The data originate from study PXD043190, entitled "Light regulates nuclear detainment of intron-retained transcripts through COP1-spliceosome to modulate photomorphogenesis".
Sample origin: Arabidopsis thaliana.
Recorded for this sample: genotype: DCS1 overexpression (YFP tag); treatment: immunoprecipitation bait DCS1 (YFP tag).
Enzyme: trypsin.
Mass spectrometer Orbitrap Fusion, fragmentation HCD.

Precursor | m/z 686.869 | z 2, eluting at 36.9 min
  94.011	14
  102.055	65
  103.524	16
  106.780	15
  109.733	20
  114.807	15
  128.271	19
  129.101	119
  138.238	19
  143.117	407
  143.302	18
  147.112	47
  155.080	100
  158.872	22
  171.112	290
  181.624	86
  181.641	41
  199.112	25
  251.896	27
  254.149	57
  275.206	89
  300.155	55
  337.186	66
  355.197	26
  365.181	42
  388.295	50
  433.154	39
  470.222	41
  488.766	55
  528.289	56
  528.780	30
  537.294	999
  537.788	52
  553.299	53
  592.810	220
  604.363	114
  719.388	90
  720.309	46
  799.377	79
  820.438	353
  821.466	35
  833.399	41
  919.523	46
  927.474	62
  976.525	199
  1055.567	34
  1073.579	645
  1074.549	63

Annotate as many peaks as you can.
147.112 -> y1, 275.206 -> y2, 388.295 -> y3, 604.363 -> y5, 719.388 -> y6, 820.438 -> y7, 976.525 -> y9, 488.766 -> y9 2+, 1073.579 -> y10, 537.294 -> y10 2+, 171.112 -> b2, 300.155 -> b3, 553.299 -> b6, 129.101 -> y1-H2O, 1055.567 -> y10-H2O, 528.289 -> y10-H2O 2+, 528.780 -> y10-NH3 2+, 592.810 -> y11-H2O 2+, 143.117 -> a2, 155.080 -> internal PG, 254.149 -> internal PGV, 355.197 -> internal PGVT, 433.154 -> internal TDSE, 470.222 -> internal PGVTD, 102.055 -> immonium E

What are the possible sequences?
{"GLEPGVTDSEIKK": "99%"}

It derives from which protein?
DnaJ protein ERDJ2A (ERDJ2A, Q0WT48), residues 105 to 117; number of other genes with the same peptide: 2.